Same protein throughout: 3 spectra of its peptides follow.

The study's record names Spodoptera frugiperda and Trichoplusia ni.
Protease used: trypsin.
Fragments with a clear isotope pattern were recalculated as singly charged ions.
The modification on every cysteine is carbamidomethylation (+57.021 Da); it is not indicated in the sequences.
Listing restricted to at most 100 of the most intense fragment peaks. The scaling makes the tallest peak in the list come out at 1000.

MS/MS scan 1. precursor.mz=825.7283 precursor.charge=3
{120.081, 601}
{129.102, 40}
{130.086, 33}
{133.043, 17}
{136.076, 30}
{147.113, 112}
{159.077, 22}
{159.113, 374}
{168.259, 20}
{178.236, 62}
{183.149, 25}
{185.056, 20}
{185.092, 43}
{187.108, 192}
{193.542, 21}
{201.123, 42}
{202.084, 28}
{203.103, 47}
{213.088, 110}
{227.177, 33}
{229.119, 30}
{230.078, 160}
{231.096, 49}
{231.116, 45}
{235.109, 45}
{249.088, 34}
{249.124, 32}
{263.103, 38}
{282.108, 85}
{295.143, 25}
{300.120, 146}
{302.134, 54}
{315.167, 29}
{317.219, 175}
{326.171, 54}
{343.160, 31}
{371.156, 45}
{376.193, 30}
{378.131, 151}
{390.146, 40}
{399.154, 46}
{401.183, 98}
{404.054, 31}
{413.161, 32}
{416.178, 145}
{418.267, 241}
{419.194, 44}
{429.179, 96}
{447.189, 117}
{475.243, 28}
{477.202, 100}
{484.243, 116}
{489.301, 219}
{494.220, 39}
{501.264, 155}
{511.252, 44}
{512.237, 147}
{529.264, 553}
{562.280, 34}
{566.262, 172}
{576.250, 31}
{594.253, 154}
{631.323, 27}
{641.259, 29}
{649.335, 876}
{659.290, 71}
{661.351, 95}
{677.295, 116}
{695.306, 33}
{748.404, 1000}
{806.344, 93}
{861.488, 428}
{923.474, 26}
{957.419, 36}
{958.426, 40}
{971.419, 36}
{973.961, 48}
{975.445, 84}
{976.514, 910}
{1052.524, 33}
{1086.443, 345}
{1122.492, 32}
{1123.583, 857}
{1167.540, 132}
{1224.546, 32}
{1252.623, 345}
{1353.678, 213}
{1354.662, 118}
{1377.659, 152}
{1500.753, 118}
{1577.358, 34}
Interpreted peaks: 147.113 (y1+), 317.219 (y3+), 159.113 (y3++), 418.267 (y4+), 489.301 (y5+), 649.335 (y6+), 748.404 (y7+), 861.488 (y8+), 976.514 (y9+), 1123.583 (y10+), 1252.623 (y11+), 1353.678 (y12+), 1500.753 (y13+), 973.961 (y17++), 187.108 (b2+), 302.134 (b3+), 416.178 (b4+), 529.264 (b5+), 975.445 (b9+), 129.102 (y1-H2O+), 130.086 (y1-NH3+), 201.123 (y4-NH3++), 631.323 (y6-H2O+), 399.154 (b4-NH3+), 511.252 (b5-H2O+), 512.237 (b5-NH3+), 958.426 (b9-NH3+), 501.264 (a5+), 159.077 (internal TG), 185.092 (internal PD-CO), 202.084 (internal DN-CO), 203.103 (internal TE-CO), 213.088 (internal PD), 229.119 (internal DI), 230.078 (internal DN), 231.096 (internal TE), 235.109 (internal SF), 249.124 (internal FT), 263.103 (internal FD), 282.108 (internal PDS-H2O), 295.143 (internal FF), 300.120 (internal PDS), 326.171 (internal LPD), 343.160 (internal DNL), 390.146 (internal CATG), 447.189 (internal PDSF), 594.253 (internal PDSFF), 695.306 (internal PDSFFT), 120.081 (immonium F), 133.043 (immonium C(cam))
First choice: SVDNLPDSFFTEFDIVCATGLK (0.99)

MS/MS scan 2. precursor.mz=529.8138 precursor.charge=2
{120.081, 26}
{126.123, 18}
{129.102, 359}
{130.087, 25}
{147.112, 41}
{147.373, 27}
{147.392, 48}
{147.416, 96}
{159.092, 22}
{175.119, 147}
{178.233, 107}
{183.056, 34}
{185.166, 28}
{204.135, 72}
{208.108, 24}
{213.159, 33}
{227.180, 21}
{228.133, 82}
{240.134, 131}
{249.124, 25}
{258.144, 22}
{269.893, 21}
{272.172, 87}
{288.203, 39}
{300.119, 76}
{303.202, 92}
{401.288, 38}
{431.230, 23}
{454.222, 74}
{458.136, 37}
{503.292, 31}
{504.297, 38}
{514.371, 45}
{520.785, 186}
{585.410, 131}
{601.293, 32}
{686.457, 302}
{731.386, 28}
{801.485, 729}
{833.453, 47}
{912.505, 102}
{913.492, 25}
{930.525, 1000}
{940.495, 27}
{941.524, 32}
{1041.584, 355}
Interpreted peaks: 175.119 (y1+), 288.203 (y2+), 401.288 (y3+), 514.371 (y4+), 585.410 (y5+), 686.457 (y6+), 801.485 (y7+), 930.525 (y8+), 258.144 (b2+), 913.492 (y8-NH3+), 240.134 (b2-H2O+)
First choice: KEDTAILLR (0.99)

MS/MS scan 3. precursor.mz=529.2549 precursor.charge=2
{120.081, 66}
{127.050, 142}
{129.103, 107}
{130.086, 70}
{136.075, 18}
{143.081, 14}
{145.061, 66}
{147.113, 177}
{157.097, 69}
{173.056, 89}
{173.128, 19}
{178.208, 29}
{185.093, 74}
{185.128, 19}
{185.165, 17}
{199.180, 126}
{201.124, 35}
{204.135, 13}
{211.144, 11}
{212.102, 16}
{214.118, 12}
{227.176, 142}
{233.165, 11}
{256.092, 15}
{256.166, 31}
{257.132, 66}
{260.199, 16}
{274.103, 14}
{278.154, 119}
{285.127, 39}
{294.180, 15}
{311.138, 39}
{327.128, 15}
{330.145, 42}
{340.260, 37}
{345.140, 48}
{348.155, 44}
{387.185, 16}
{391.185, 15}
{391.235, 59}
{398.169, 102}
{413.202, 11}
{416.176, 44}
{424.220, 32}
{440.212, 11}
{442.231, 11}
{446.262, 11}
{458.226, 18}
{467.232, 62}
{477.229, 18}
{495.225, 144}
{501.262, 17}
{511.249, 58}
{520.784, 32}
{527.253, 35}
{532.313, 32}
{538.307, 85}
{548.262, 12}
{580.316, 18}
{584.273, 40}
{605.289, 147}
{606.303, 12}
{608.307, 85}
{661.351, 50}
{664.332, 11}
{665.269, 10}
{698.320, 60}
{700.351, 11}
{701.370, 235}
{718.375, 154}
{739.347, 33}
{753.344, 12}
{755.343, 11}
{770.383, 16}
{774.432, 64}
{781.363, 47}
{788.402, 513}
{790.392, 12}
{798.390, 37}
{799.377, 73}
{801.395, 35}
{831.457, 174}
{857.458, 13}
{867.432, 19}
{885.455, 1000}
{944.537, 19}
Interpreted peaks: 147.113 (y1+), 278.154 (y2+), 391.235 (y3+), 538.307 (y4+), 701.370 (y5+), 788.402 (y6+), 885.455 (y7+), 173.056 (b2+), 129.103 (y1-H2O+), 130.086 (y1-NH3+), 145.061 (a2+), 157.097 (internal PS-CO), 185.093 (internal PS), 311.138 (internal YF), 330.145 (internal PSY-H2O), 348.155 (internal PSY), 398.169 (internal SYF), 495.225 (internal PSYF), 608.307 (internal PSYFI), 739.347 (internal PSYFIM), 120.081 (immonium F), 136.075 (immonium Y)
First choice: GDPSYFIMK (0.99)

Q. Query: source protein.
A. SUMO-activating enzyme subunit 1 (LOC113503216, A0A7E5WKQ0, Trichoplusia ni).

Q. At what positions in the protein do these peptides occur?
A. SVDNLPDSFFTEFDIVCATGLK (112-133), GDPSYFIMK (230-238), KEDTAILLR (257-265).

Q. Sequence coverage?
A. Sequence coverage is 12% (40 of 339 residues).